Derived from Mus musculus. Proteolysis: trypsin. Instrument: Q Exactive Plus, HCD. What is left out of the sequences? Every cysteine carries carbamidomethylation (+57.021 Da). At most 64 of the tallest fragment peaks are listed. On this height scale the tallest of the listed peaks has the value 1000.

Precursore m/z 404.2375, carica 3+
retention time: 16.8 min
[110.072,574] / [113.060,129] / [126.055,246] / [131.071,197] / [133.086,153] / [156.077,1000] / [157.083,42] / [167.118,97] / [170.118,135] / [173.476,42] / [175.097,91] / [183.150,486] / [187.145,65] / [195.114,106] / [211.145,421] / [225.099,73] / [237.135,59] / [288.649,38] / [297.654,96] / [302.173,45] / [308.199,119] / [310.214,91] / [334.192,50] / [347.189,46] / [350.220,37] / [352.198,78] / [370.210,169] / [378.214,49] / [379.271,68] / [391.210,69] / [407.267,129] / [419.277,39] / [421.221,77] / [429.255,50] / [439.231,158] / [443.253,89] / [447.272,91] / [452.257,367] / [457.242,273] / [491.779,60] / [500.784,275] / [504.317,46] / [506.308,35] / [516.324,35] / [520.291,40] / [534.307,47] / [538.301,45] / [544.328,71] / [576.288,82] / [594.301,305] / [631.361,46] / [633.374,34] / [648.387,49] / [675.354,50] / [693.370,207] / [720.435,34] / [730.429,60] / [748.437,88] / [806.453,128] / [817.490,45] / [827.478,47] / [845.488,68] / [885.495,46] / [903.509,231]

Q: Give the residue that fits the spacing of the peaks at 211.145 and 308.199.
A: The separation is 97.054, consistent with proline (P) at residue mass 97.053.

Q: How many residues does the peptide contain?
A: The peptide has 10 residues.

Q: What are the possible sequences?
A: IPPPLVHSK[+86.0368]H
Reliability: probable

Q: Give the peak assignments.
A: y1 (156.077) | y2 (370.210) | y3 (457.242) | y4 (594.301) | y4 2+ (297.654) | y5 (693.370) | y5 2+ (347.189) | y6 (806.453) | y7 (903.509) | y7 2+ (452.257) | y8 2+ (500.784) | y8 3+ (334.192) | b2 (211.145) | b3 (308.199) | y2-H2O (352.198) | y3-H2O (439.231) | y4-H2O (576.288) | y4-H2O 2+ (288.649) | y5-H2O (675.354) | y7-H2O (885.495) | y7-H2O 2+ (443.253) | y8-H2O 2+ (491.779) | a2 (183.150) | internal PP-CO (167.118) | internal PP (195.114) | internal HS (225.099) | internal VH (237.135) | internal SK[+86.0368] (302.173) | internal PLV (310.214) | internal LVH (350.220) | internal PPLV (407.267) | internal PLVH (447.272) | internal PPPLV (504.317) | internal PLVHS (534.307) | internal VHSK[+86.0368] (538.301) | internal PPLVH (544.328) | internal PPLVHS (631.361) | internal PLVHSK[+86.0368] (748.437) | imm H (110.072)